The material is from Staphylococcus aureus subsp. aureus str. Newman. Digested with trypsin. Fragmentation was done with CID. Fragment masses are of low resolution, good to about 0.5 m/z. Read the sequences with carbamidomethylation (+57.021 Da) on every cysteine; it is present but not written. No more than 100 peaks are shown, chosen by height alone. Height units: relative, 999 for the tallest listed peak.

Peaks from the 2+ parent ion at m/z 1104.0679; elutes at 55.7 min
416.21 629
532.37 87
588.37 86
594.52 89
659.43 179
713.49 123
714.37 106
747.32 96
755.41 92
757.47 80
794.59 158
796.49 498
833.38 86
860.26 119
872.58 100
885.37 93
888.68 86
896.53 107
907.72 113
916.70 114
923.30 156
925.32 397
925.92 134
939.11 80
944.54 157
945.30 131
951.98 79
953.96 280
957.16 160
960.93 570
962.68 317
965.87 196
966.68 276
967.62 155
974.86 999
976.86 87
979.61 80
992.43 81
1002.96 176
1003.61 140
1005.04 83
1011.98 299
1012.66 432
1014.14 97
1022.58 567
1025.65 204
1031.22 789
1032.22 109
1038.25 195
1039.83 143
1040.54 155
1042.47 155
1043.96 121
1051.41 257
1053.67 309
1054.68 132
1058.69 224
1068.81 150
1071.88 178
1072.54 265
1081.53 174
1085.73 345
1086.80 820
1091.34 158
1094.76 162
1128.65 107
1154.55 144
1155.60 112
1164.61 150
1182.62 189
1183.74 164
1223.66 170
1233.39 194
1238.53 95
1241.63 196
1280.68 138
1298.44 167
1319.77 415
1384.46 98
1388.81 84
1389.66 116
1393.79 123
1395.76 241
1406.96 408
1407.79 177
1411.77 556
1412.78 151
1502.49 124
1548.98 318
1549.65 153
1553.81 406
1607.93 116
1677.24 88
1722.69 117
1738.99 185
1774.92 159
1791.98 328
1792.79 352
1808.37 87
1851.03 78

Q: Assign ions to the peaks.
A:
y4 416.21
y6 659.43
y7 796.49
y9 966.68
y10 1053.67
y11 1182.62
y12 1319.77
y13 1406.96
y14 1553.81
y16 1738.99
y18^2+ 962.68
y20^2+ 1068.81
b9 888.68
b10 1025.65
b11 1154.55
b12 1241.63
b14 1411.77
b15 1548.98
b17 1791.98
b19^2+ 974.86
b20^2+ 1031.22
y13-18 1388.81
b12-18 1223.66
b13-18 1280.68
b14-18 1393.79
b17-17 1774.92
b18^2+ or y17-18^2+ 925.32
y9 isotope 967.62
y10 isotope 1054.68
b11 isotope 1155.60
y11 isotope 1183.74
y13 isotope 1407.79
b14 isotope 1412.78
b17 isotope 1792.79

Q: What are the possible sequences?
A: AIVGQNAFSHESGIHQDGVLK 0.99

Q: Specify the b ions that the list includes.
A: b9, b10, b11, b12, b14, b15, b17, b19 and b20.

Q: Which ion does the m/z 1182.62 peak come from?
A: The ion y11 accounts for m/z 1182.62: the last 11 residues (ESGIHQDGVLK), charge 1+.

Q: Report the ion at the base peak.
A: The ion b19^2+ gives the peak at m/z 974.86; it corresponds to the first 19 residues (AIVGQNAFSHESGIHQDGV), charge 2+.